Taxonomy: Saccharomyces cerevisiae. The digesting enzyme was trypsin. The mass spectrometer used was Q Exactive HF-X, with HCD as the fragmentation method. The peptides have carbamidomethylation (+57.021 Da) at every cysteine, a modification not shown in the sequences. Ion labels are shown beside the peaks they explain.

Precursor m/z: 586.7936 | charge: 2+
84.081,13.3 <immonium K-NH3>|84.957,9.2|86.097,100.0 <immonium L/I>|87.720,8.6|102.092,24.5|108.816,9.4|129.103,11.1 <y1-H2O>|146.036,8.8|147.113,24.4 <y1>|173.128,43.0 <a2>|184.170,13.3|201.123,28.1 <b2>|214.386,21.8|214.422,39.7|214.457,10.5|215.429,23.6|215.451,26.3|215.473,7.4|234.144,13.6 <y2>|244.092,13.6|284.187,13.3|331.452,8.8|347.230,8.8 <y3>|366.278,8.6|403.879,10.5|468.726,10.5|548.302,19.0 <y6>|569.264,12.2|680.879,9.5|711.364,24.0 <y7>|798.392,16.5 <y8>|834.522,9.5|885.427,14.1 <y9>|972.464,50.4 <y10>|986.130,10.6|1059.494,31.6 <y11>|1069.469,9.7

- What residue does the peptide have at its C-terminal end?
  That is lysine (K).

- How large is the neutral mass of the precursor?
  Subtract 1.00728 from the m/z and multiply the result by 2: 1171.573 Da.

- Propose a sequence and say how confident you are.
  LSSSSYGGSISK
ID confidence: very high, 99%

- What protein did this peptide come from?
  Accumulates dyads protein 3 (ADY3, Q07732), residues 232 to 243.

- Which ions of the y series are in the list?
  y1, y2, y3, y6, y7, y8, y9, y10 and y11.

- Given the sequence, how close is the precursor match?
  Since the calculated m/z is 586.7933, the error works out to +0.5 ppm.